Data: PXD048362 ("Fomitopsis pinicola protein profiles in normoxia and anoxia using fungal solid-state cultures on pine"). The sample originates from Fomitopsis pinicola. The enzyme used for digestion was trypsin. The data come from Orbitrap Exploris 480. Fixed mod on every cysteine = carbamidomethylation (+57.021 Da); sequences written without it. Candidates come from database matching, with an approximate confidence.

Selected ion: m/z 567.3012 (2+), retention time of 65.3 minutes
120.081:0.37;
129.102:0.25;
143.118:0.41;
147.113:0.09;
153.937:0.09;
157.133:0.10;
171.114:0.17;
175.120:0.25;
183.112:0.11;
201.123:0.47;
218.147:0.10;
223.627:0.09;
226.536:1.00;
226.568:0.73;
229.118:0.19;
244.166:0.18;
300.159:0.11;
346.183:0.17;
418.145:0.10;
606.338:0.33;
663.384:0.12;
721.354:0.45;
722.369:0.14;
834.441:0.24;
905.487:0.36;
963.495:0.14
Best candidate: EVALDFIGNR [near certain]
Modified residues: none
Molecular formula: C50H80N14O16
Mass error: +0.2 ppm
Share of listed intensity explained: 52%
Cleavages seen: 6 of 9
Precursor neutral mass: 1132.588 Da
Order not shown by the fragments: E1-V2, F6-I7, G8-N9
Fragment assignments: 175.12 [y1], 346.18 [y3], 606.34 [y5], 721.35 [y6], 834.44 [y7], 905.49 [y8], 229.12 [b2], 300.16 [b3], 201.12 [a2], 143.12 [internal VA-CO], 171.11 [internal VA], 120.08 [Imm-F]